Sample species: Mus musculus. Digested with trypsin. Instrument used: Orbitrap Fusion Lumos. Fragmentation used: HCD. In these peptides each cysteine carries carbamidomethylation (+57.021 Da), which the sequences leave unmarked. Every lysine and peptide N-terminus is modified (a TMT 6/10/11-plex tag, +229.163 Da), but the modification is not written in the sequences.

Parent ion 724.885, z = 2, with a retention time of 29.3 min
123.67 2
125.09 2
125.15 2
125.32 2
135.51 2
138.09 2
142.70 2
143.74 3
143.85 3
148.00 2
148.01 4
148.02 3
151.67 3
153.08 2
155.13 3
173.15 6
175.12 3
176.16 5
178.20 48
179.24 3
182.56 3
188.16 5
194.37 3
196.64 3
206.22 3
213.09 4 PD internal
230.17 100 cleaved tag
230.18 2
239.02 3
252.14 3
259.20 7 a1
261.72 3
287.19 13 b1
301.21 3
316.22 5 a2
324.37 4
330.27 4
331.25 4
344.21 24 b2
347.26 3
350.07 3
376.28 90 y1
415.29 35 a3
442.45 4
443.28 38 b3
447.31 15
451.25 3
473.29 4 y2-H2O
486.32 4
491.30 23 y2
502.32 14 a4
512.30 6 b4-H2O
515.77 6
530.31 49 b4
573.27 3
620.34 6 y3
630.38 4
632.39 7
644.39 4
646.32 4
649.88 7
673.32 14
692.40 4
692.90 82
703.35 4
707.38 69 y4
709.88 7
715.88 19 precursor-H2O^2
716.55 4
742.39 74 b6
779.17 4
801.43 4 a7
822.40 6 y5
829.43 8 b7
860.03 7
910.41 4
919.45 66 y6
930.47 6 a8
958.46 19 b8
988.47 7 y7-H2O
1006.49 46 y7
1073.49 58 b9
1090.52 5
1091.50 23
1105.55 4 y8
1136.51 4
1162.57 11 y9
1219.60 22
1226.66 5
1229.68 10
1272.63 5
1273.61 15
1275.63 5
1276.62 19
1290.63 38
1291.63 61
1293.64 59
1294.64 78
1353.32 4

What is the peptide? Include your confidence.
GGVSPDSEDK
Posterior probability: 99%